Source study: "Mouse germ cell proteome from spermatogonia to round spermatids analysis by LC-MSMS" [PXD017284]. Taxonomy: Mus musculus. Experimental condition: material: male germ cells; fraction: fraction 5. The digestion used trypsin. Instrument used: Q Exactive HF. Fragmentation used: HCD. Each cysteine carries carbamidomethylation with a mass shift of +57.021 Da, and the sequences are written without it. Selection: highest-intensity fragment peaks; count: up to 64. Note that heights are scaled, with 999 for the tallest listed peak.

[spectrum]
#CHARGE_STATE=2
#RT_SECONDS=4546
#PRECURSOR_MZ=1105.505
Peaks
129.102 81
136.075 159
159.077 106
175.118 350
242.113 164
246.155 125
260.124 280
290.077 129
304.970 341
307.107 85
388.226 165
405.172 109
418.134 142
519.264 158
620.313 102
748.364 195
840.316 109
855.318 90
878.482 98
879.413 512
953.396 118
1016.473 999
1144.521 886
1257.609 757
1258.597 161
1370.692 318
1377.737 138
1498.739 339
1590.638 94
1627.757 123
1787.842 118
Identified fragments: Imm-Y at 136.075 | b2 at 159.077 | y1 at 175.118 | b3-H2O at 242.113 | y2 at 246.155 | b3 at 260.124 | internal-CE at 290.077 | y4 at 388.226 | b4-H2O at 405.172 | internal-CEQ at 418.134 | y5 at 519.264 | y6 at 620.313 | y7 at 748.364 | b7 at 840.316 | y8 at 879.413 | b8 at 953.396 | y9 at 1016.473 | y10 at 1144.521 | y11 at 1257.609 | y12 at 1370.692 | y13 at 1498.739 | y15 at 1787.842
Best hit: SATYCEQLLQHMQTMAAAR
Match confidence: 99%
Close rivals: none
Modified residues: only the fixed ones
Explained intensity: 84%
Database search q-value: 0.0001
Measured neutral mass: 2208.995 Da